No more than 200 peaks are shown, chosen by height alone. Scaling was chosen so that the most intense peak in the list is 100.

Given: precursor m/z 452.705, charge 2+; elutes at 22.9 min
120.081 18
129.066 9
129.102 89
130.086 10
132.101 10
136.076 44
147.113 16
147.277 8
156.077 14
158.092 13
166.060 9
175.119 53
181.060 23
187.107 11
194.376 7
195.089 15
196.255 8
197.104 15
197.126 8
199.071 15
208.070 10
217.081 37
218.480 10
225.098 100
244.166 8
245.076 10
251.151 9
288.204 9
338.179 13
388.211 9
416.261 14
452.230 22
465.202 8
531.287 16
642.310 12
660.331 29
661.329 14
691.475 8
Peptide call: DEEDQLR
Estimated probability: 0.99
Also possible: none
Elemental formula: C35H57N11O17 | Intensity explained: 27% | Observed mass: 903.395 Da | Specificity: one end was not made by the enzyme
Annotated peaks: 158.092: y1-NH3+ | 175.119: y1+ | 217.081: a2+ | 245.076: b2+ | 288.204: y2+ | 416.261: y3+ | 531.287: y4+ | 660.331: y5+ | 661.329: y5+ 13C

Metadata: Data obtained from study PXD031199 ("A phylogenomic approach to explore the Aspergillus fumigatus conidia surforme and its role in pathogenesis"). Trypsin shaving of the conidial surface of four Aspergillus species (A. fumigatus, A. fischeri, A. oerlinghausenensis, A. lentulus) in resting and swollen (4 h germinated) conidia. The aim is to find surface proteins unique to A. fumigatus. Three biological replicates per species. Experimental condition: material: conidial surface peptides (trypsin shaving); medium: potato dextrose agar. Digestion was done with trypsin. Instrument of acquisition: Q Exactive HF.